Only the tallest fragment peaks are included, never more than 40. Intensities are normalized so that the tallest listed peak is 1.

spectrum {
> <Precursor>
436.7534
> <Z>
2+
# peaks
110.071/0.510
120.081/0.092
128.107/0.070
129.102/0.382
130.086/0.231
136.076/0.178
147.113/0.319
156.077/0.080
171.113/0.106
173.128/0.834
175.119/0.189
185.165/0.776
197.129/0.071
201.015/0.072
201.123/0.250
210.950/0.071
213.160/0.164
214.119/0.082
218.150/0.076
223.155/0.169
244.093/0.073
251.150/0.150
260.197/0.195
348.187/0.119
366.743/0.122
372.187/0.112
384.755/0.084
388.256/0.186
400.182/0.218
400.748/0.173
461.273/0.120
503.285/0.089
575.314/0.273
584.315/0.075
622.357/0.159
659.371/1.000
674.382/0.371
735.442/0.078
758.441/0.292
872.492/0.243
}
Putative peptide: HLYLGAAK (0.98)
Mass error: +0.8 ppm | Matched intensity: 29% | Cleavages seen: 5 of 7 | Cleavage: one end was not made by the enzyme
Ion assignments:
- Imm-H, 110.071
- y(1)-H2O, 129.102
- y(1)-NH3, 130.086
- Imm-Y, 136.076
- y(1), 147.113
- y(2)-NH3, 201.123
- y(2), 218.150
- a(2), 223.155
- b(2), 251.150
- b(5), 584.315
- y(6), 622.357
- y(7), 735.442

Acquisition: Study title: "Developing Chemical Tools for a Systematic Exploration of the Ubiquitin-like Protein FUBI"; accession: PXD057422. organism=Homo sapiens. Digestion was done with trypsin. The spectra were recorded on Orbitrap Exploris 480. Where isotope peaks gave a fragment's charge, it was converted to its singly charged m/z.